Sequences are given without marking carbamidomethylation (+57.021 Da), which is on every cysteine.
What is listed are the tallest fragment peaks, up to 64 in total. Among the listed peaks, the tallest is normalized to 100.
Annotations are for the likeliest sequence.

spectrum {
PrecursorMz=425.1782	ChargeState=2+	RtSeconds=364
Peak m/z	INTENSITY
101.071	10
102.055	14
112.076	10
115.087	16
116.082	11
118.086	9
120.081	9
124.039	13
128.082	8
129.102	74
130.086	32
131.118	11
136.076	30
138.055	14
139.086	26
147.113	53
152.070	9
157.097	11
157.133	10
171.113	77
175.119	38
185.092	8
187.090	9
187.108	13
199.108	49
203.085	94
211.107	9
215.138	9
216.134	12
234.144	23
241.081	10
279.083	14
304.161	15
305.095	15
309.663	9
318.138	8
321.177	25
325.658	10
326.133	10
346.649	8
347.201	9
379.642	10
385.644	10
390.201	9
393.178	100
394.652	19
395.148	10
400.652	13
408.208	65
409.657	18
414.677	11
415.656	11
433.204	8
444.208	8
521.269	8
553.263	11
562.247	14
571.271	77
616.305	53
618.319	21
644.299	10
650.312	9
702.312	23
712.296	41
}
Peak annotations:
y1 +K 147.113
y2 +S 234.144
y3 +S 321.177
y4 +S 408.208
y5 +Y 571.271
y6 +M 702.312
b2 +M[+15.9949]M 279.083
y1-H2O 129.102
y1-NH3 130.086
y2-H2O 216.134
y4-H2O 390.201
y5-H2O 553.263
precursor-CH4SO(2+) 393.178
immonium Y 136.076
Possible identities:
1. M[+15.9949]MYSSSK	fairly high, 95%
Modifications: oxidation on M1
Precursor error: +1.2 ppm
Bonds covered: 6 of 6
Precursor neutral mass: 848.342 Da

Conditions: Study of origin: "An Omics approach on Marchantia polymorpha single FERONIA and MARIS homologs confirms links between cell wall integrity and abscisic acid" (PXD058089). Organism of origin: Marchantia polymorpha. Recorded for this sample: run type: fraction series; material: thallus with rhizoids; pooled conditions: Tak-1, Tak-2, Mpfer-1, Mpmri-1; extract: strong cation exchange fractionation; fraction: SCX fraction 5. Proteins were cut into peptides with trypsin. Setup: Q Exactive Plus, HCD.